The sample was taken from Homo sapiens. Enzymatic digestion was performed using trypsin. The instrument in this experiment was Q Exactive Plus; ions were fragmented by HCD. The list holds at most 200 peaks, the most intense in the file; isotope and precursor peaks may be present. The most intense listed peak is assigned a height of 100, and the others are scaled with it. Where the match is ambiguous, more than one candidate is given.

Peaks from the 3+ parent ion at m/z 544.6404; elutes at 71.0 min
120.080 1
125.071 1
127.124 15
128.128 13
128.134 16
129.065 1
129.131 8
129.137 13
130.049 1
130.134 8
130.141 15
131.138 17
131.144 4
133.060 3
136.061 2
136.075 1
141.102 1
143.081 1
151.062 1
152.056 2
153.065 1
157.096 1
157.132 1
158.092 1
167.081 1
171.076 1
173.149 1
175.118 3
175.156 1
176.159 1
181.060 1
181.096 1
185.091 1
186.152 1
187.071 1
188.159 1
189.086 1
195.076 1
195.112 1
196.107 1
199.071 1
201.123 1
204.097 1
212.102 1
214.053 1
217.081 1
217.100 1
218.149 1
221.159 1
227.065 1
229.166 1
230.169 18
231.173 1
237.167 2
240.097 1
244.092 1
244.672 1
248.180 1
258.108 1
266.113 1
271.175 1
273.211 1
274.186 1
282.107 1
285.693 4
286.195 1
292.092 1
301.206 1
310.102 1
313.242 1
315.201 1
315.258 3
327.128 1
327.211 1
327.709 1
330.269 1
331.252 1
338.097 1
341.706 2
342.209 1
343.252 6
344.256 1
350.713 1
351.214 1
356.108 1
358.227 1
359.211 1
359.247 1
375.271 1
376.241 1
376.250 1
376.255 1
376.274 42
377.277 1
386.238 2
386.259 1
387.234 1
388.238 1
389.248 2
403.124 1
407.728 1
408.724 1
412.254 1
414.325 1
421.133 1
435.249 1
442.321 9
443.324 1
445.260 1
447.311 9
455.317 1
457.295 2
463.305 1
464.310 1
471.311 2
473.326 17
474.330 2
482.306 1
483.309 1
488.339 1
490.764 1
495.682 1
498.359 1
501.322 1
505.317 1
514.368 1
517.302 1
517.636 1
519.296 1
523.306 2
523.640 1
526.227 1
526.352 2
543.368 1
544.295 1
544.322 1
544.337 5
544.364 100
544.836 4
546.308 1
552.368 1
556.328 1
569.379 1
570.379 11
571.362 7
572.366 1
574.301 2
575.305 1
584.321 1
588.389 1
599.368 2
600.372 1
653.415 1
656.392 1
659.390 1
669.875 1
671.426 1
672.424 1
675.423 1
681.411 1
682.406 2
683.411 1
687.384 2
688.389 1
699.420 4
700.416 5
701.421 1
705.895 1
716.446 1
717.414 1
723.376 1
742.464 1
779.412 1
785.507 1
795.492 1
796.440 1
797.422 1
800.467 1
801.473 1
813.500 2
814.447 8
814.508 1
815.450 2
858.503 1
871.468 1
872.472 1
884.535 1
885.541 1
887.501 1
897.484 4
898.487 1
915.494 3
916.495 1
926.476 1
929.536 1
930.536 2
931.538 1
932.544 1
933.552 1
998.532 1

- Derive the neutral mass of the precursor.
  The expression (m/z − 1.00728) × 3 evaluates to 1630.899 Da.

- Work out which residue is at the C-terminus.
  K, that is, lysine.

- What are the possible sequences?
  {"(tmt)-IVEQDTM(ox)PPK(tmt)": "almost certain"}

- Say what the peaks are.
  m/z 127.124: reporter ion
m/z 128.128: reporter ion
m/z 128.134: reporter ion
m/z 129.131: reporter ion
m/z 129.137: reporter ion
m/z 130.134: reporter ion
m/z 130.141: reporter ion
m/z 131.138: reporter ion
m/z 131.144: reporter ion
m/z 189.086: internal DT-CO
m/z 195.112: internal PP
m/z 199.071: internal DT-H2O
m/z 217.081: internal DT
m/z 230.169: cleaved tag
m/z 231.173: cleaved tag isotope
m/z 237.167: y2++
m/z 240.097: internal EQ-H2O
m/z 244.092: internal QD
m/z 258.108: internal EQ
m/z 285.693: y3++
m/z 286.195: y3++ isotope
m/z 315.258: a1
m/z 327.211: y4-CH4SO++
m/z 343.252: b1
m/z 344.256: b1 isotope
m/z 359.211: y4++
m/z 359.247: y1-NH3
m/z 376.274: y1
m/z 377.277: y1 isotope
m/z 414.325: a2
m/z 442.321: b2
m/z 443.324: b2 isotope
m/z 455.317: y2-H2O
m/z 473.326: y2
m/z 474.330: y2 isotope
m/z 523.306: precursor-CH4SO+++
m/z 523.640: precursor-CH4SO+++ isotope
m/z 552.368: y3-H2O
m/z 570.379: y3
m/z 571.362: b3
m/z 572.366: b3 isotope
m/z 653.415: y4-CH4SO
m/z 671.426: a4
m/z 672.424: a4 isotope
m/z 681.411: b4-H2O
m/z 699.420: b4
m/z 717.414: y4
m/z 796.440: b5-H2O
m/z 797.422: b5-NH3
m/z 814.447: b5
m/z 815.450: b5 isotope
m/z 887.501: a6
m/z 897.484: b6-H2O
m/z 898.487: b6-H2O isotope
m/z 915.494: b6
m/z 916.495: b6 isotope
m/z 998.532: b7-CH4SO

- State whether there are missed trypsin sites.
  Missed sites: 0.